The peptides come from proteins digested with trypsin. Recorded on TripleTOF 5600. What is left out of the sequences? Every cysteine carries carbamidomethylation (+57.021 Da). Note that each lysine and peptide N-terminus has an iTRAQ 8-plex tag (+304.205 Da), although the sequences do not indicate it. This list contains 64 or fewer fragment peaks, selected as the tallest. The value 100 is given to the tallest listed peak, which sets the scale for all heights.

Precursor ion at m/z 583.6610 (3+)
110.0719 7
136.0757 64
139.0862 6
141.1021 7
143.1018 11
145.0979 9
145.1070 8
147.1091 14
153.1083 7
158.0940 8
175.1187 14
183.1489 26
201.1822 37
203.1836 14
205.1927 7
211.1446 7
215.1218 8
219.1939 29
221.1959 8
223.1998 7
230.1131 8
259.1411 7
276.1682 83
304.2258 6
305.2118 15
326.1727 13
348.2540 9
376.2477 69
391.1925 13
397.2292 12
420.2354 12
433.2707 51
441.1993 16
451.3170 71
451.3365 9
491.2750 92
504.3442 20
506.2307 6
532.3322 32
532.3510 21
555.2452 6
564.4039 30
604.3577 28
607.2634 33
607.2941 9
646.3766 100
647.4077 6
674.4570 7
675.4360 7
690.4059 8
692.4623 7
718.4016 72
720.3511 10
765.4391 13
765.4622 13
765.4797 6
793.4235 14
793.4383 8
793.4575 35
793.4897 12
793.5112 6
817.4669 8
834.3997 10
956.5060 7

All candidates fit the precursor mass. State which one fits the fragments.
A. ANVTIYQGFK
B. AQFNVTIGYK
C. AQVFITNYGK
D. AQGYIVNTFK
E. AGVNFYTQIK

Option E, AGVNFYTQIK. Count of matched b and y ions: 3 for A, 2 for B, 2 for C, 2 for D and 10 for E.

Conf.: confident, 99%
Marked peaks: 136.0757 -> Imm-Y; 305.2118 -> whole tag; 348.2540 -> a1; 376.2477 -> b1; 433.2707 -> b2; 451.3170 -> y1; 504.3442 -> a3; 532.3322 -> b3; 564.4039 -> y2; 646.3766 -> b4; 675.4360 -> y3-NH3; 692.4623 -> y3; 793.4575 -> b5; 793.5112 -> y4; 956.5060 -> b6